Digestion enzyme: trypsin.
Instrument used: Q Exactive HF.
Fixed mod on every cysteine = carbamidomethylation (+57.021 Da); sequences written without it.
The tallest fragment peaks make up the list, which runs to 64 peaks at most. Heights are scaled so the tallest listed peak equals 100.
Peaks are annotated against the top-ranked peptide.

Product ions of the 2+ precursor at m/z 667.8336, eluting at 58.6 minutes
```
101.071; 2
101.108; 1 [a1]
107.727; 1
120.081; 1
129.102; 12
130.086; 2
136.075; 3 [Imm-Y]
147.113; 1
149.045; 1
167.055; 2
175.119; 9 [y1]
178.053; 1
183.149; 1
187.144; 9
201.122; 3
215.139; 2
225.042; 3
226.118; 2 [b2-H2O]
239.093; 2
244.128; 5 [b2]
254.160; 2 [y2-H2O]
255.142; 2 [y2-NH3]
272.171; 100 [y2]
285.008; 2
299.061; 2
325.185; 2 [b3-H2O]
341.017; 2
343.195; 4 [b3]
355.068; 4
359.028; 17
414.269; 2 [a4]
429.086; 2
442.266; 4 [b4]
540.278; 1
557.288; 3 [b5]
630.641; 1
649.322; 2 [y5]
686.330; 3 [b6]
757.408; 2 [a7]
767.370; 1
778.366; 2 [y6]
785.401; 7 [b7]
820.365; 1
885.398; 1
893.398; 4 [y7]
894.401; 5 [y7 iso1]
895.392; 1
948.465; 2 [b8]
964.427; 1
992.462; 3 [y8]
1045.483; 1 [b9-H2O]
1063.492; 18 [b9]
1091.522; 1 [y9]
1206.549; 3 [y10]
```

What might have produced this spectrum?
KDVVDEVYDPR (0.99)

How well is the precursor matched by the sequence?
Referenced to the computed m/z of 667.8330, the error is +0.9 ppm.

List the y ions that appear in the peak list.
y1, y2, y5, y6, y7, y8, y9 and y10.

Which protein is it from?
Transcription termination/antitermination protein NusA (nusA, A0ABM5LWM3), residues 62 to 72.